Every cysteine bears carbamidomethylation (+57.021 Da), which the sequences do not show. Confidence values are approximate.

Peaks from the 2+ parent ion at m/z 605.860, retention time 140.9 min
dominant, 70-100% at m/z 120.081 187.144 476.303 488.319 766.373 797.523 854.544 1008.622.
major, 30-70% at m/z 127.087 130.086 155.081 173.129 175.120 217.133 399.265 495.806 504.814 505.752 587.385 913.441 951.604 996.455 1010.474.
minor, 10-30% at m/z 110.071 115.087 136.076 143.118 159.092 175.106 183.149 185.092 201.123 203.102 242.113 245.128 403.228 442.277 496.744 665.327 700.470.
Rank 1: TTGPGPLVSLLR, probability 0.99
Calculated monoisotopic mass: 1209.7081 Da; Bond coverage: 8 of 11; From protein: 2-amino-3-ketobutyrate coenzyme A ligase, mitochondrial (GCAT, O75600); Position in protein: 275-286; Organism: Homo sapiens; Neutral mass: 1209.705 Da; Order not shown by the fragments: S9-L11
Annotation: 127.087 internal GP-CO, 155.081 internal GP, 173.129 internal SL-CO, 175.106 a2, 175.120 y1, 185.092 b2-H2O, 201.123 internal SL, 203.102 b2, 242.113 b3-H2O, 399.265 y7++, 476.303 y9++, 488.319 y4, 495.806 y10-H2O++, 504.814 y10++, 587.385 y5, 700.470 y6, 797.523 y7, 854.544 y8, 951.604 y9, 1008.622 y10

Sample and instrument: This sample is of Homo sapiens origin. Recorded for this sample: method: Q Exactive, LC-MS/MS. Fragmentation used: HCD.